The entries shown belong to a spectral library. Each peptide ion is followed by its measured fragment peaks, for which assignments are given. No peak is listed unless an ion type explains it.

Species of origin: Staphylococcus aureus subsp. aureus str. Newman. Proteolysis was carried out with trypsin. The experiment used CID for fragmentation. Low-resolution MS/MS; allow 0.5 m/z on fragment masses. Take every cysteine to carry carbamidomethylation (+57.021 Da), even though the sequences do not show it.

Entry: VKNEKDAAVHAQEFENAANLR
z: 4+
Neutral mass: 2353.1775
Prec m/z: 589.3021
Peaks
288.22 , 6 (y2)
402.27 , 40 (y3)
403.26 , 7 (y3 isotope)
473.30 , 72 (y4)
474.34 , 21 (y4 isotope)
523.46 , 28 (b14 3+ or y9-H2O 2+)
544.37 , 20 (y5)
545.30 , 6 (y5 isotope)
566.50 , 57 (b15 3+)
571.33 , 15 (a5)
604.44 , 40 (b16 3+)
628.18 , 100 (b17 3+)
651.85 , 9 (b18 3+)
658.37 , 31 (y6)
659.38 , 7 (y6 isotope)
710.86 , 24 (b13 2+)
784.60 , 38 (b14 2+)
787.40 , 7 (y7)
849.19 , 64 (b15 2+)
906.20 , 54 (b16 2+)
941.74 , 10 (b17 2+)
Estimated confidence: firm

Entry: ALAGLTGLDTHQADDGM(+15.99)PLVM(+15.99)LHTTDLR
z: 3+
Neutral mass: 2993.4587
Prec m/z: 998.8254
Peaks
288.18 , 16 (y2)
605.37 , 13 (y5)
656.60 , 30 (y11 2+)
742.41 , 15 (y6)
758.59 , 16 (y13 2+)
816.16 , 9 (y14 2+)
855.59 , 13 (y7)
894.81 , 10 (y24 3+)
909.13 , 9 (y16 2+)
914.10 , 27 (y25 3+)
938.67 , 15 (b19-H2O 2+)
1092.35 , 13 (y19 2+)
1234.94 , 50 (y22 2+)
1245.97 , 11 (b24 2+)
1285.50 , 58 (y23 2+)
1311.71 , 22 (y11)
1312.79 , 10 (y11 isotope)
1354.38 , 100 (b26 2+)
1364.71 , 15 (b14)
1365.77 , 11 (b14 isotope)
1370.56 , 16 (y25 2+)
1405.94 , 25 (y26 2+)
1479.78 , 21 (b15)
1480.72 , 12 (b15 isotope)
1683.81 , 11 (b17)
1684.73 , 8 (b17 isotope)
Estimated confidence: firm

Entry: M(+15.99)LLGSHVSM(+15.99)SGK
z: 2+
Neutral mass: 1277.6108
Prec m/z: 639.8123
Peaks
374.29 , 34 (b3)
375.25 , 6 (b3 isotope)
500.44 , 9 (b5-H2O)
510.02 , 32 (y10 2+)
525.31 , 24 (y5)
526.35 , 7 (y5 isotope)
624.52 , 37 (y6)
630.93 , 100 (precursor-H2O 2+)
754.54 , 17 (b7)
755.69 , 6 (b7 isotope)
761.46 , 23 (y7)
841.55 , 20 (b8)
842.52 , 6 (b8 isotope)
848.51 , 16 (y8)
905.45 , 77 (y9)
906.55 , 32 (y9 isotope)
1018.56 , 27 (y10)
1019.53 , 19 (y10 isotope)
Estimated confidence: firm

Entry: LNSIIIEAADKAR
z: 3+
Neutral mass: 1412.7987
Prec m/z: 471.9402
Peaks
228.13 , 13 (b2)
383.26 , 8 (b7-H2O 2+)
437.45 , 15 (y8 2+)
454.42 , 13 (b9-H2O 2+)
493.98 , 49 (y9 2+)
550.56 , 14 (y10 2+)
585.06 , 26 (b11 2+ or y11-H2O 2+)
594.04 , 100 (y11 2+)
650.99 , 37 (y12 2+)
Estimated confidence: firm

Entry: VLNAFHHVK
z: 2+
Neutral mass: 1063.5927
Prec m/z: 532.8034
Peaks
185.19 , 19 (a2)
213.14 , 13 (b2)
246.22 , 8 (y2)
327.19 , 16 (b3)
383.34 , 23 (y3)
398.34 , 10 (b4)
426.85 , 100 (y7 2+)
483.43 , 64 (y8 2+)
502.29 , 3 (y4-H2O)
517.36 , 4 (a5)
520.33 , 35 (y4)
521.39 , 7 (y4 isotope)
523.71 , 78 (precursor-H2O 2+)
654.41 , 4 (a6)
667.39 , 50 (y5)
668.50 , 10 (y5 isotope)
682.36 , 21 (b6)
683.43 , 5 (b6 isotope)
720.41 , 3 (y6-H2O)
738.44 , 30 (y6)
739.49 , 9 (y6 isotope)
819.48 , 21 (b7)
820.42 , 8 (b7 isotope)
834.50 , 4 (y7-H2O)
835.44 , 5 (y7-NH3)
852.45 , 93 (y7)
853.44 , 27 (y7 isotope)
918.52 , 38 (b8)
919.51 , 14 (b8 isotope)
Estimated confidence: firm